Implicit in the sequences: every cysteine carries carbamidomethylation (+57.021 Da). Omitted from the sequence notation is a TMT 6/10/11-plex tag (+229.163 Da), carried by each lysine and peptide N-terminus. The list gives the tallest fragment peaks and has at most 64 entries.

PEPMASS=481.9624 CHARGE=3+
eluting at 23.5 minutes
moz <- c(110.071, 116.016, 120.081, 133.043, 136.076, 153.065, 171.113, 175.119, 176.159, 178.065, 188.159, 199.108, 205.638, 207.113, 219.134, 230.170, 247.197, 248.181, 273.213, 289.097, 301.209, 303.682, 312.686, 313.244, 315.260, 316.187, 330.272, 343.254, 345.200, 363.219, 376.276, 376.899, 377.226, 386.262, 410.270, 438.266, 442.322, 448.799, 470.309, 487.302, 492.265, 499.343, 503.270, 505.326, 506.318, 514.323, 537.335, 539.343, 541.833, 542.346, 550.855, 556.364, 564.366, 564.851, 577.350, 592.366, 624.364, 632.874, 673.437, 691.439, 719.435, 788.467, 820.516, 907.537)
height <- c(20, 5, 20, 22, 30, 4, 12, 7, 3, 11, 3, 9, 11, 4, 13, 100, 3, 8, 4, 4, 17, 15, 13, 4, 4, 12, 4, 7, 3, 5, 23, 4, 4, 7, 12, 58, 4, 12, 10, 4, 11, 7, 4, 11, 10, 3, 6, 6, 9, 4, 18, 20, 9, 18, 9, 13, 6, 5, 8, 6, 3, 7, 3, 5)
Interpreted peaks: 219.134 [y2] | 316.187 [y3] | 673.437 [y4] | 820.516 [y5] | 907.537 [y6] | 301.209 [b1] | 438.266 [b2] | 537.335 [b3] | 624.364 [b4] | 312.686 [b4++] | 564.851 [b6++] | 303.682 [b4-H2O++] | 273.213 [a1] | 410.270 [a2] | 556.364 [int(KPT)] | 592.366 [int(SFK)] | 691.439 [int(VSFK)] | 110.071 [imm(H)] | 120.081 [imm(F)] | 230.170 [whole tag]
Top candidate: AHVSFKPTV (confidence 0.99)
Modifications: only the fixed ones
Chemical formula: C62[13C]8H112N14[15N]2O16
Calculated monoisotopic mass: 1442.8651 Da
Error: +0.2 ppm
Backbone bonds with an ion: 7 of 8
Taxon: Homo sapiens
Termini: one end was not made by the enzyme

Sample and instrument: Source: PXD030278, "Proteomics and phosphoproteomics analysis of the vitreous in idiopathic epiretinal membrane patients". Source organism: Homo sapiens. The sample: material: vitreous humor. The digest was prepared with trypsin. Mass spectrometer: Orbitrap Exploris 480. Fragmentation method: HCD.